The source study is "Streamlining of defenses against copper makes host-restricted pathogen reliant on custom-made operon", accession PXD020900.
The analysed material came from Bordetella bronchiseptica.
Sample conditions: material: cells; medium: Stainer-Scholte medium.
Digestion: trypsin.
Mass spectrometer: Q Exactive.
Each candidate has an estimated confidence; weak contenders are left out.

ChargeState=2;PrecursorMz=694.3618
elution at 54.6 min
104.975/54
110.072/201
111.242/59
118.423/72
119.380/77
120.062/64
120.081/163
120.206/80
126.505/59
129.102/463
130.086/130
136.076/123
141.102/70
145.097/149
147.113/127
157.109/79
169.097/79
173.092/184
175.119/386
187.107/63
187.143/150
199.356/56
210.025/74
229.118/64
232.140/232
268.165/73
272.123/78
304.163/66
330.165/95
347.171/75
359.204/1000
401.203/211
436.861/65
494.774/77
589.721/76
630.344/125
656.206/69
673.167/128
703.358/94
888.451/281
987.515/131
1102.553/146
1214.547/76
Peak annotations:
a2 145.097
y1-H2O 157.109
b2 173.092
y1 175.119
ID internal 229.118
b3-H2O 268.165
DVG internal 272.123
TID internal 330.165
y3 359.204
b4 401.203
y8 888.451
y9 987.515
y10 1102.553
Peptide matches:
1. ATIDVGQTKDPSR (confidence 99%)
Elemental formula: C57H98N18O22; Mass error: -0.9 ppm; Matched intensity: 47%; Protein: Filamentous hemagglutinin/adhesin (fhaB, A0A0H3LWR4); Position in protein: 3267-3279; Precursor neutral mass: 1386.709 Da; Order not fixed by the main ion series: A1-T2, G6-D10, P11-S12